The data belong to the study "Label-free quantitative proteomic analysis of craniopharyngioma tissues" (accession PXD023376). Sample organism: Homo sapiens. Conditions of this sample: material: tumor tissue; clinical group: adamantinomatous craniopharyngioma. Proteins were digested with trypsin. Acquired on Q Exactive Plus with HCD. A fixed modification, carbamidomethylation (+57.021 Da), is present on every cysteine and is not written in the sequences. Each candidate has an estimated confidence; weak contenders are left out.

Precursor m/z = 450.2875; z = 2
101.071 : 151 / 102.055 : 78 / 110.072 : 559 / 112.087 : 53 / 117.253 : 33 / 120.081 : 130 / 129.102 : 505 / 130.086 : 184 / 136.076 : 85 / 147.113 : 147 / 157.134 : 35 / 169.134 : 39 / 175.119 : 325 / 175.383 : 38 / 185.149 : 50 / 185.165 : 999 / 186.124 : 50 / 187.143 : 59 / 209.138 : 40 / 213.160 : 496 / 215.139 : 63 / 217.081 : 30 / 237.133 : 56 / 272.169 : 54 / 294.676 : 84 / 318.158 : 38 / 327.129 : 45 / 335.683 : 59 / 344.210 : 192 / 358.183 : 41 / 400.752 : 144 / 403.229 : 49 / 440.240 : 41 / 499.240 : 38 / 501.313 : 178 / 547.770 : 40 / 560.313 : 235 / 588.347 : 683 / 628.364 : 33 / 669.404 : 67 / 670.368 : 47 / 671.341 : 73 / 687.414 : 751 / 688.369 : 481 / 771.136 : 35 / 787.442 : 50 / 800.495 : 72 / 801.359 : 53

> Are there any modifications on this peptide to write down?
No, none to report.

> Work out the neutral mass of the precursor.
898.560 Da, found by subtracting 1.00728 from the m/z and multiplying the difference by 2.

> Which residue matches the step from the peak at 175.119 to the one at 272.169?
The gap is 97.050, which matches proline (P), residue mass 97.053.

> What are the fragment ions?
175.119 y(1) +R, 272.169 y(2) +P, 501.313 y(4) +TK, 588.347 y(5) +S, 294.676 y(5)++, 687.414 y(6) +V, 344.210 y(6)++, 800.495 y(7) +L, 400.752 y(7)++, 213.160 b(2) +VL, 669.404 y(6)-H2O, 185.165 a(2), 112.087 immonium R-NH3

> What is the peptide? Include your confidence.
VLVSTKPR - 0.99